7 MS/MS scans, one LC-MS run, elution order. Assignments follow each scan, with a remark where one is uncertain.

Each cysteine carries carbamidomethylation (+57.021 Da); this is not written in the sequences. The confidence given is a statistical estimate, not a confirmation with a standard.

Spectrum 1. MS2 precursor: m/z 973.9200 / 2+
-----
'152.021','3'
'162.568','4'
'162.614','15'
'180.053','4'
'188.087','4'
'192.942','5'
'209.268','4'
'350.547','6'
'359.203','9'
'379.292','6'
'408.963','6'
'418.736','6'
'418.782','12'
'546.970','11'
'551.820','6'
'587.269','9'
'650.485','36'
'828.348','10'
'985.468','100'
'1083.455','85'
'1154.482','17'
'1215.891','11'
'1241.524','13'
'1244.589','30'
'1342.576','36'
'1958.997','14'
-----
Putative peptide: TSSESITSAPASSASGS(+79.97)PSR
Probability correct: 50%
Alternatives: TSSESITSAPASSAS(+79.97)GSPSR, 15%; TSSESITSAPASS(+79.97)ASGSPSR, 15%; TSSESITSAPAS(+79.97)SASGSPSR, 10%
Same sequence; the site is what is uncertain.
Peak annotations (best match):
-----
'152.021','3' (n/a)
'162.568','4' (n/a)
'162.614','15' (n/a)
'180.053','4' (n/a)
'188.087','4' (n/a)
'192.942','5' (n/a)
'209.268','4' (n/a)
'350.547','6' (n/a)
'359.203','9' (y3)
'379.292','6' (n/a)
'408.963','6' (n/a)
'418.736','6' (n/a)
'418.782','12' (n/a)
'546.970','11' (n/a)
'551.820','6' (n/a)
'587.269','9' (b6-H2O)
'650.485','36' (n/a)
'828.348','10' (n/a)
'985.468','100' (y11-H3PO4)
'1083.455','85' (y11)
'1154.482','17' (y12)
'1215.891','11' (n/a)
'1241.524','13' (y13)
'1244.589','30' (y14-H3PO4)
'1342.576','36' (y14)
'1958.997','14' (n/a)
-----

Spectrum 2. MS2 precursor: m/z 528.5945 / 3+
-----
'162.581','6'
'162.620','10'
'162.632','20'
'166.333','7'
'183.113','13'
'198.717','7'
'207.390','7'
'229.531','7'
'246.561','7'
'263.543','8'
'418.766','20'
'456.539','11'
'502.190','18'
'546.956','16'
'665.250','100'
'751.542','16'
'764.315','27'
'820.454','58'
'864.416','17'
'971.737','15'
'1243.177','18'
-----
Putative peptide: DRDDYVPFTAEKK
Probability correct: 90%
Alternatives: n/a
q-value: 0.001
Residues whose order the peaks leave open: D1-D4, P7-K13
Peak annotations:
-----
'162.581','6' (n/a)
'162.620','10' (n/a)
'162.632','20' (n/a)
'166.333','7' (n/a)
'183.113','13' (n/a)
'198.717','7' (n/a)
'207.390','7' (n/a)
'229.531','7' (n/a)
'246.561','7' (n/a)
'263.543','8' (n/a)
'418.766','20' (n/a)
'456.539','11' (n/a)
'502.190','18' (b4)
'546.956','16' (n/a)
'665.250','100' (b5)
'751.542','16' (n/a)
'764.315','27' (b6)
'820.454','58' (y7)
'864.416','17' (n/a)
'971.737','15' (n/a)
'1243.177','18' (n/a)
-----

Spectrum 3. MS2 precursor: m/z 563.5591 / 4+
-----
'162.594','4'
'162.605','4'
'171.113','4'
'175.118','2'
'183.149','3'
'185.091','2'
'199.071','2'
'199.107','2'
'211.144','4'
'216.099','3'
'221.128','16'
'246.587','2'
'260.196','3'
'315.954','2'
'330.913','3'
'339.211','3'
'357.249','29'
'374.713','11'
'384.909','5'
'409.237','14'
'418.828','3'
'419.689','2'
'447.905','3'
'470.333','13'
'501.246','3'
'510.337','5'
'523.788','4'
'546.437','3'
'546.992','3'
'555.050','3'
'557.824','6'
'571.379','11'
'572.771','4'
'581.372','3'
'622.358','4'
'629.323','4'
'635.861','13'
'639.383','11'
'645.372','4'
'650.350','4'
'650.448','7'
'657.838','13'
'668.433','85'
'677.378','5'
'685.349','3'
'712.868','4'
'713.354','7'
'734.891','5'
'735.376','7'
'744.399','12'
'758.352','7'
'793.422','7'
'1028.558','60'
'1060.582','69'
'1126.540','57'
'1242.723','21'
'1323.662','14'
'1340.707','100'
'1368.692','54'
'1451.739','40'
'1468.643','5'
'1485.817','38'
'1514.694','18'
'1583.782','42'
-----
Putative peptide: KPRPVRPCS(+79.97)PITNPTLPLK
Probability correct: 90%
Alternatives: n/a
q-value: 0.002
Residues whose order the peaks leave open: K1-I11, L18-K19
Peak annotations:
-----
'162.594','4' (n/a)
'162.605','4' (n/a)
'171.113','4' (PT-CO internal)
'175.118','2' (n/a)
'183.149','3' (PI-CO internal)
'185.091','2' (n/a)
'199.071','2' (n/a)
'199.107','2' (PT internal)
'211.144','4' (PI internal)
'216.099','3' (TN internal)
'221.128','16' (n/a)
'246.587','2' (n/a)
'260.196','3' (y2)
'315.954','2' (n/a)
'330.913','3' (n/a)
'339.211','3' (n/a)
'357.249','29' (y3)
'374.713','11' (n/a)
'384.909','5' (n/a)
'409.237','14' (n/a)
'418.828','3' (n/a)
'419.689','2' (n/a)
'447.905','3' (n/a)
'470.333','13' (y4)
'501.246','3' (n/a)
'510.337','5' (n/a)
'523.788','4' (n/a)
'546.437','3' (n/a)
'546.992','3' (n/a)
'555.050','3' (n/a)
'557.824','6' (n/a)
'571.379','11' (y5)
'572.771','4' (n/a)
'581.372','3' (n/a)
'622.358','4' (n/a)
'629.323','4' (n/a)
'635.861','13' (b11-H3PO4²⁺)
'639.383','11' (n/a)
'645.372','4' (n/a)
'650.350','4' (n/a)
'650.448','7' (n/a)
'657.838','13' (n/a)
'668.433','85' (y6)
'677.378','5' (n/a)
'685.349','3' (n/a)
'712.868','4' (n/a)
'713.354','7' (n/a)
'734.891','5' (n/a)
'735.376','7' (b12²⁺)
'744.399','12' (n/a)
'758.352','7' (n/a)
'793.422','7' (n/a)
'1028.558','60' (n/a)
'1060.582','69' (b9-H3PO4)
'1126.540','57' (n/a)
'1242.723','21' (n/a)
'1323.662','14' (n/a)
'1340.707','100' (a11)
'1368.692','54' (b11)
'1451.739','40' (b12-H2O)
'1468.643','5' (n/a)
'1485.817','38' (b13-H3PO4)
'1514.694','18' (n/a)
'1583.782','42' (b13)
-----

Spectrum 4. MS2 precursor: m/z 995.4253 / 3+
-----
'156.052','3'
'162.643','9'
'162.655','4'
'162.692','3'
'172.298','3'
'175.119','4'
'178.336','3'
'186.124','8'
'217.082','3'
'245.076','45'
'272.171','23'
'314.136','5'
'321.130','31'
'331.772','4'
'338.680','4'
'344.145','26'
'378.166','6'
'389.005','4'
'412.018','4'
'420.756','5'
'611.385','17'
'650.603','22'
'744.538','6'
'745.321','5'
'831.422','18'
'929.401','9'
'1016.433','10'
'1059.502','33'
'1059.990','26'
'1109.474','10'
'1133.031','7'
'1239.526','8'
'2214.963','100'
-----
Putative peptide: DEVYDFPTDVQGESALSDSPHQQS(+79.97)PR
Probability correct: 90%
Alternatives: n/a
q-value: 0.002
Residues whose order the peaks leave open: D1-E2, D5-E13, S14-D18, P20-S24
Peak annotations:
-----
'156.052','3' (n/a)
'162.643','9' (n/a)
'162.655','4' (n/a)
'162.692','3' (n/a)
'172.298','3' (n/a)
'175.119','4' (y1)
'178.336','3' (n/a)
'186.124','8' (n/a)
'217.082','3' (a2)
'245.076','45' (b2)
'272.171','23' (y2)
'314.136','5' (PTD internal)
'321.130','31' (n/a)
'331.772','4' (n/a)
'338.680','4' (n/a)
'344.145','26' (b3)
'378.166','6' (VYD internal)
'389.005','4' (n/a)
'412.018','4' (n/a)
'420.756','5' (n/a)
'611.385','17' (n/a)
'650.603','22' (n/a)
'744.538','6' (n/a)
'745.321','5' (y13²⁺)
'831.422','18' (y7-H3PO4)
'929.401','9' (y7)
'1016.433','10' (y8)
'1059.502','33' (y20-H3PO4²⁺)
'1059.990','26' (n/a)
'1109.474','10' (n/a)
'1133.031','7' (y21-H3PO4²⁺)
'1239.526','8' (y22²⁺)
'2214.963','100' (n/a)
-----

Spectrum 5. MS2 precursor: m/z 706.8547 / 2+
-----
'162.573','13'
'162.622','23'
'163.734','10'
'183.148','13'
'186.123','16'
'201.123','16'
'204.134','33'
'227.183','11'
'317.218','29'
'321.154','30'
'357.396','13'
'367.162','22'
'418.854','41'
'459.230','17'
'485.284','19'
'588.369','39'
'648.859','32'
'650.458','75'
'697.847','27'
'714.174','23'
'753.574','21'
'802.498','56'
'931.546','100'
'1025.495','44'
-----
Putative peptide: QS(+79.97)SVETLSALIGK
Probability correct: 50%
Alternatives: QSS(+79.97)VETLSALIGK, 40%
Same sequence; the site is what is uncertain.
Peak annotations (best match):
-----
'162.573','13' (n/a)
'162.622','23' (n/a)
'163.734','10' (n/a)
'183.148','13' (n/a)
'186.123','16' (y2-H2O)
'201.123','16' (n/a)
'204.134','33' (y2)
'227.183','11' (n/a)
'317.218','29' (y3)
'321.154','30' (n/a)
'357.396','13' (n/a)
'367.162','22' (n/a)
'418.854','41' (n/a)
'459.230','17' (n/a)
'485.284','19' (n/a)
'588.369','39' (y6)
'648.859','32' (n/a)
'650.458','75' (n/a)
'697.847','27' (prec-H2O²⁺)
'714.174','23' (n/a)
'753.574','21' (n/a)
'802.498','56' (y8)
'931.546','100' (y9)
'1025.495','44' (n/a)
-----

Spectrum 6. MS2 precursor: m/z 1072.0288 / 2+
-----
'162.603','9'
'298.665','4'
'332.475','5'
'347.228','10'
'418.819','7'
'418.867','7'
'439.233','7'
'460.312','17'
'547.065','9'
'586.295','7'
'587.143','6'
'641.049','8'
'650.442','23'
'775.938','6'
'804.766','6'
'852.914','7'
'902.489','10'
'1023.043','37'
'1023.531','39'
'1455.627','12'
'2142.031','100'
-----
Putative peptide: GANPVFSKS(+79.97)MENLLDITVK
Probability correct: 45%
Alternatives: GANPVFS(+79.97)KSMENLLDITVK, 40%
Same sequence; the site is what is uncertain.
Peak annotations (best match):
-----
'162.603','9' (n/a)
'298.665','4' (n/a)
'332.475','5' (n/a)
'347.228','10' (y3)
'418.819','7' (n/a)
'418.867','7' (n/a)
'439.233','7' (b5)
'460.312','17' (y4)
'547.065','9' (n/a)
'586.295','7' (b6)
'587.143','6' (n/a)
'641.049','8' (n/a)
'650.442','23' (n/a)
'775.938','6' (n/a)
'804.766','6' (n/a)
'852.914','7' (y14²⁺)
'902.489','10' (n/a)
'1023.043','37' (prec-H3PO4²⁺)
'1023.531','39' (n/a)
'1455.627','12' (b13)
'2142.031','100' (n/a)
-----

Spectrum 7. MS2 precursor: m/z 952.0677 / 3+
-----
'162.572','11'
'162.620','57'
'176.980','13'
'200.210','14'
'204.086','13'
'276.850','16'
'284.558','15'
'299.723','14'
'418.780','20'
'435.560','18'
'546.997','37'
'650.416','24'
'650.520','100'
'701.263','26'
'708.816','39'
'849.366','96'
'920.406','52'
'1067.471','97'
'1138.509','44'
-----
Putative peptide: KGHYEFPS(+79.97)MEDIMAAFADSSEQQR
Probability correct: 80%
Alternatives: KGHY(+79.97)EFPSMEDIMAAFADSSEQQR, 10%
Same sequence; the site is what is uncertain.
Peak annotations (best match):
-----
'162.572','11' (n/a)
'162.620','57' (n/a)
'176.980','13' (n/a)
'200.210','14' (n/a)
'204.086','13' (n/a)
'276.850','16' (n/a)
'284.558','15' (n/a)
'299.723','14' (n/a)
'418.780','20' (n/a)
'435.560','18' (n/a)
'546.997','37' (n/a)
'650.416','24' (n/a)
'650.520','100' (n/a)
'701.263','26' (b11²⁺)
'708.816','39' (b12-H3PO4²⁺)
'849.366','96' (y7)
'920.406','52' (y8)
'1067.471','97' (y9)
'1138.509','44' (y10)
-----

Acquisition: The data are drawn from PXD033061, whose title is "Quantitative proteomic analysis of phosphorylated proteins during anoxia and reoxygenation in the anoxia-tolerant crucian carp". The sample analysed here came from Carassius carassius. Sample details: material: brain; extract: phosphopeptides (TiO2 enrichment). The peptides come from proteins digested with trypsin. Acquisition instrument: Q Exactive.